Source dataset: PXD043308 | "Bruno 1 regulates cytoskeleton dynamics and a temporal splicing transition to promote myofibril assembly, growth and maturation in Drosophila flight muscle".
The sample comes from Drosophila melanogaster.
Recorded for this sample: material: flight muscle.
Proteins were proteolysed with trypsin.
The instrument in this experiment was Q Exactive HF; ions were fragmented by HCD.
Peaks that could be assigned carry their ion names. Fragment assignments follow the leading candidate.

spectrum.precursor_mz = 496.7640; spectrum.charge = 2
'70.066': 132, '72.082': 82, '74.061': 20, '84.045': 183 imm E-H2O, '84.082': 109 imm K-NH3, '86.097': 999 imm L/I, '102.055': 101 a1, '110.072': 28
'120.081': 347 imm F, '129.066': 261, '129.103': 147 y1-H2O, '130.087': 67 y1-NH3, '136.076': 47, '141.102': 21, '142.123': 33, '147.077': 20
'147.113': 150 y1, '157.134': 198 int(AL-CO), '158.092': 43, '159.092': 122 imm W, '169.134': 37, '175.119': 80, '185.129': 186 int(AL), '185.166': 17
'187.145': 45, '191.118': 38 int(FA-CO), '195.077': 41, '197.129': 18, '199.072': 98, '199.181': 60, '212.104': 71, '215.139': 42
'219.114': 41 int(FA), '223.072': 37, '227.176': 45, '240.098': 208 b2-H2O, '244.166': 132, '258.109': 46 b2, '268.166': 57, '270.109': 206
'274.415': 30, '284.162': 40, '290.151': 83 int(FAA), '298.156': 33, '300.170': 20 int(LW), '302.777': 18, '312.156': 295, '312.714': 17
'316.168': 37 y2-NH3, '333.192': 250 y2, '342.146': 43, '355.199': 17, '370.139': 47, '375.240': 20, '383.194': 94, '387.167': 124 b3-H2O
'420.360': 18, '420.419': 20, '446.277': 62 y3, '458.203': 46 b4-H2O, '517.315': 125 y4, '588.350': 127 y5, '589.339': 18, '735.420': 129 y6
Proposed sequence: EQFAALWK, probability 0.99
PTMs: none
Chemical formula: C48H69N11O12
Calculated monoisotopic mass: 991.5127 Da
Error: +0.7 ppm
Explained intensity: 62%